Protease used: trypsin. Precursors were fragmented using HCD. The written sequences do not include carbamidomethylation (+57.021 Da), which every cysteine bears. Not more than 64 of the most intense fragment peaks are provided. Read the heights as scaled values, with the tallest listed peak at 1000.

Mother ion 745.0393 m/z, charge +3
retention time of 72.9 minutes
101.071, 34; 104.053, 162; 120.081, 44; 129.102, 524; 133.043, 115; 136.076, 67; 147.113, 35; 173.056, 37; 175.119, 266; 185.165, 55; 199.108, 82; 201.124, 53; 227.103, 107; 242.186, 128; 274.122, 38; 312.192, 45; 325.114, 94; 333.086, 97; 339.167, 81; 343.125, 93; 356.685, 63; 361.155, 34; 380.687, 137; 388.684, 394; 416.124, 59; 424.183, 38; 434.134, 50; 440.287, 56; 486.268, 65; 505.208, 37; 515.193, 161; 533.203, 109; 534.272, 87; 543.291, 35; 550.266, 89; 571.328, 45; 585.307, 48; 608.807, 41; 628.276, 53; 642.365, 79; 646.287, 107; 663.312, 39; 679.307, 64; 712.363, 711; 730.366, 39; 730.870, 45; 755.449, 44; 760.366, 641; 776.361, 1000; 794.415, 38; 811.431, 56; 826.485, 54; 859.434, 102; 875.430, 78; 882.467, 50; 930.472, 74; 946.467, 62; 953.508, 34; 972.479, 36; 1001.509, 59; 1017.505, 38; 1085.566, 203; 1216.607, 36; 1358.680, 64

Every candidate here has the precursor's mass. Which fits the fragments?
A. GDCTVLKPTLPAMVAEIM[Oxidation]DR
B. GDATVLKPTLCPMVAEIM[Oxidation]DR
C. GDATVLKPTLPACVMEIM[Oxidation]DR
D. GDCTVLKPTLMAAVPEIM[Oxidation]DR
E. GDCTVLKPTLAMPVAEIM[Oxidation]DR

D; GDCTVLKPTLMAAVPEIM[Oxidation]DR. Ion types: b and y; matched: 13 for A, 5 for B, 5 for C, 21 for D and 14 for E.

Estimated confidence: firm
Interpreted peaks: 104.053 -> M immonium | 133.043 -> C(cam) immonium | 173.056 -> b2 | 175.119 -> y1 | 199.108 -> int PT | 201.124 -> int TV | 227.103 -> int PE | 242.186 -> int LK | 274.122 -> int MAA | 312.192 -> int PTL | 333.086 -> b3 | 356.685 -> y6-64^2 | 361.155 -> int CTV | 388.684 -> y6^2 | 416.124 -> b4-18 | 434.134 -> b4 | 440.287 -> int LKPT | 486.268 -> y4-64 | 505.208 -> a5 | 515.193 -> b5-18 | 533.203 -> b5 | 543.291 -> b10^2 | 550.266 -> y4 | 585.307 -> int PTLMAA | 608.807 -> b11^2 | 628.276 -> b6-18 | 646.287 -> b6 | 679.307 -> y5 | 712.363 -> y6-64 | 730.366 -> y13^2 | 730.870 -> y13^2 M+1 | 776.361 -> y6 | 794.415 -> y14^2 | 811.431 -> y7-64 | 875.430 -> y7 | 882.467 -> y8-64 | 946.467 -> y8 | 953.508 -> y9-64 | 972.479 -> b9 | 1017.505 -> y9 | 1085.566 -> b10 | 1216.607 -> b11 | 1358.680 -> b13